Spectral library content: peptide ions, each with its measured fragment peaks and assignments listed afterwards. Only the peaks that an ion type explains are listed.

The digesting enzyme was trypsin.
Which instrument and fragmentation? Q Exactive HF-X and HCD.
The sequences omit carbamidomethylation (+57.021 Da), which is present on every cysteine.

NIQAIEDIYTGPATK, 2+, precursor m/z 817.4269
200.139 | 100 [a2] / 1094.541 | 46 [y10] / 473.273 | 43 [y5] / 737.382 | 43 [y7] / 427.229 | 43 [b4] / 356.193 | 41 [b3] / 1207.620 | 38 [y11] / 228.134 | 38 [b2]
1278.659 | 34 [y12] / 574.324 | 31 [y6] / 965.498 | 27 [y9] / 416.251 | 25 [y4] / 129.102 | 23 [y1-H2O] / 850.468 | 18 [y8] / 136.076 | 17 [imm Y] / 694.854 | 17 [y13-H2O++]
313.188 | 16 [int IQA] / 147.113 | 15 [y1] / 1406.708 | 12 [y13] / 130.086 | 10 [y1-NH3] / 242.150 | 10 [int IQ] / 270.145 | 8 [int PAT] / 155.081 | 7 [int GP]
Reliability: 0.99

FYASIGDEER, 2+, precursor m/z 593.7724
136.076 | 100 [imm Y] / 120.081 | 91 [imm F] / 86.097 | 90 [imm L/I] / 283.144 | 77 [a2] / 876.406 | 64 [y8] / 175.119 | 58 [y1] / 311.138 | 33 [b2] / 605.250 | 27 [y5]
805.365 | 27 [y7] / 102.055 | 26 [imm E] / 84.045 | 25 [imm E-H2O] / 382.174 | 9 [b3] / 718.331 | 9 [y6]
Reliability: 0.99

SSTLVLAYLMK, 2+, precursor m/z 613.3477
86.097 | 100 [imm L/I] / 136.076 | 40 [imm Y] / 258.108 | 36 [b3-H2O] / 738.422 | 34 [y6] / 837.487 | 33 [y7] / 129.102 | 20 [y1-H2O] / 187.144 | 19 [int TL-CO] / 278.152 | 18 [y2]
348.191 | 17 [int LAY] / 625.335 | 17 [y5] / 215.138 | 16 [int TL] / 147.113 | 14 [y1] / 197.129 | 14 [int TL-H2O] / 554.297 | 14 [y4] / 185.165 | 13 [int LV-CO] / 391.236 | 12 [y3]
371.191 | 11 [b4-H2O] / 461.274 | 9 [int LAYL] / 147.076 | 8 [a2] / 389.200 | 8 [b4] / 213.160 | 7 [int LV] / 130.086 | 7 [y1-NH3] / 276.118 | 7 [b3] / 950.569 | 6 [y8]
175.071 | 6 [b2] / 104.053 | 5 [imm M] / 517.305 | 5 [y9-H2O++]
Reliability: 0.99